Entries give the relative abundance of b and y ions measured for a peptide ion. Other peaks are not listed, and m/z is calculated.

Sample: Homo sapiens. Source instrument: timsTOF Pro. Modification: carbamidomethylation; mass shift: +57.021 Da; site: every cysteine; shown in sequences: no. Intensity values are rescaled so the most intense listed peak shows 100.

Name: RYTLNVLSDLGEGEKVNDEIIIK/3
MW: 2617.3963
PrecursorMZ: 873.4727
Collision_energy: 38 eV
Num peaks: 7
534.303 41 b4
747.415 51 b6
838.436 10 b15 2+
844.477 53 y7
943.546 34 y8
1062.558 85 b9
1123.569 100 b20 2+

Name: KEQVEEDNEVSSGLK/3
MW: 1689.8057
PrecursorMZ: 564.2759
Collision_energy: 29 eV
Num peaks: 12
386.203 27 b3
404.250 64 y4
485.272 31 b4
491.282 100 y5
590.351 25 y6
614.314 24 b5
719.393 43 y7
743.357 12 b6
833.436 30 y8
858.384 23 b7
972.427 41 b8
1101.469 30 b9

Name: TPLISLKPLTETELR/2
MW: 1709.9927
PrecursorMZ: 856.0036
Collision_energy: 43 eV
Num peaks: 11
312.192 100 b3
425.276 82 b4
512.308 42 b5
625.392 71 b6
647.336 52 y5
753.487 85 b7
958.520 92 y8
1086.615 58 y9
1193.714 59 b11
1199.699 45 y10
1286.731 40 y11

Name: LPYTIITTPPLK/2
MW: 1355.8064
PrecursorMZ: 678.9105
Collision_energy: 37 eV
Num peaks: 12
357.250 24 y3
454.302 100 y4
475.255 50 b4
555.350 63 y5
588.339 80 b5
656.398 62 y6
701.423 8 b6
769.482 72 y7
882.566 80 y8
903.519 55 b8
983.614 82 y9
1146.677 29 y10

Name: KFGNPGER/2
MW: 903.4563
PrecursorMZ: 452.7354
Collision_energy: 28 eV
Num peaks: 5
447.235 35 b4
458.236 28 y4
572.279 24 y5
629.300 100 y6
776.369 43 y7

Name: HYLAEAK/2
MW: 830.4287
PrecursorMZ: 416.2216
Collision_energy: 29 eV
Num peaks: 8
301.130 67 b2
347.193 100 y3
414.214 36 b3
418.230 61 y4
485.251 31 b4
531.314 64 y5
614.293 76 b5
694.377 41 y6

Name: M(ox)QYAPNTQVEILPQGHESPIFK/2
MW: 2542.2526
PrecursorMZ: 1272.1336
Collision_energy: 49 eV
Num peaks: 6
276.101 72 b2
439.165 80 b3
510.202 83 b4
591.350 100 y5
857.452 65 y7
1139.584 41 y10

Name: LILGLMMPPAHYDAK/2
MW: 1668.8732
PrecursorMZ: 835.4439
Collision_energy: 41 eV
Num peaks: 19
227.175 32 b2
340.259 36 b3
397.281 28 b4
496.240 19 y4
510.365 27 b5
633.299 32 y5
641.405 38 b6
704.336 33 y6
772.446 34 b7
801.389 21 y7
869.499 15 b8
898.442 100 y8
1029.482 38 y9
1160.523 30 y10
1273.607 26 y11
1330.628 22 y12
1337.711 26 b12
1443.712 12 y13
1452.738 13 b13

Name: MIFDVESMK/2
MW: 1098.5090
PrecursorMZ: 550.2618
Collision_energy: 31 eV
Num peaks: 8
278.153 70 y2
365.185 93 y3
494.228 68 y4
507.227 72 b4
593.296 44 y5
708.323 100 y6
855.392 80 y7
968.476 20 y8

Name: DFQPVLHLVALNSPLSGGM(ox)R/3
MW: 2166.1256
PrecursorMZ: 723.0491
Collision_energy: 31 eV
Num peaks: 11
391.161 32 b3
523.229 100 y5
560.811 80 b10 2+
717.891 80 b13 2+
733.366 56 y7
820.398 32 y8
888.993 48 y17 2+
934.441 46 y9
1049.578 33 b9
1120.615 55 b10
1233.699 44 b11

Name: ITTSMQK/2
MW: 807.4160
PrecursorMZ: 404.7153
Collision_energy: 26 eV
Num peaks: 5
275.171 38 y2
406.212 34 y3
493.244 100 y4
594.292 32 y5
695.339 55 y6